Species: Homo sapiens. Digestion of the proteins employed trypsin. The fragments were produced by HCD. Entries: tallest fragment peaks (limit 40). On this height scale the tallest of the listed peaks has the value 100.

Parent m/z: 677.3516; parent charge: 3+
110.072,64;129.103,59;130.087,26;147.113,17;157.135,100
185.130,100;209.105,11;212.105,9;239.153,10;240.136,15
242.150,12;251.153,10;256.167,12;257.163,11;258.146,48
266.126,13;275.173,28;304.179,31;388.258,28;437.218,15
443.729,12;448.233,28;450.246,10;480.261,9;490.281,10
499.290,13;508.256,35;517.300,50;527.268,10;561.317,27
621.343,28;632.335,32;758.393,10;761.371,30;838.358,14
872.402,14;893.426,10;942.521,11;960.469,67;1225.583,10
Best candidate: [+42.0106]-LAASVHALHQAQEDELQK
Assignment confidence: 0.99
Modified residues: acetylation on the N-terminus
Formula: C87H140N26O30
Error: +5.0 ppm
Explained intensity: 76%
Protein: Arf-GAP with SH3 domain, ANK repeat and PH domain-containing protein 3 (ASAP3, Q8TDY4)
Residues: 243-260
Organism: Homo sapiens
Stretches of unproven order: L1-H6, A7-L8, A11-Q12
Identified fragments:
110.072,64 (imm H);129.103,59 (y_1-H2O);130.087,26 (y_1-NH3);147.113,17 (y_1);157.135,100 (internal-AL-CO)
185.130,100 (internal-AL);209.105,11 (internal-HA);212.105,9 (unknown);239.153,10 (unknown);240.136,15 (unknown)
242.150,12 (internal-LQ);251.153,10 (internal-LH);256.167,12 (unknown);257.163,11 (y_2-H2O);258.146,48 (y_2-NH3)
266.126,13 (internal-HQ);275.173,28 (y_2);304.179,31 (unknown);388.258,28 (y_3);437.218,15 (unknown)
443.729,12 (unknown);448.233,28 (unknown);450.246,10 (internal-ALHQ);480.261,9 (unknown);490.281,10 (unknown)
499.290,13 (y_4-H2O);508.256,35 (unknown);517.300,50 (y_4);527.268,10 (unknown);561.317,27 (unknown)
621.343,28 (b_6);632.335,32 (y_5);758.393,10 (unknown);761.371,30 (y_6);838.358,14 (unknown)
872.402,14 (y_7-NH3);893.426,10 (unknown);942.521,11 (b_9);960.469,67 (y_8);1225.583,10 (y_10)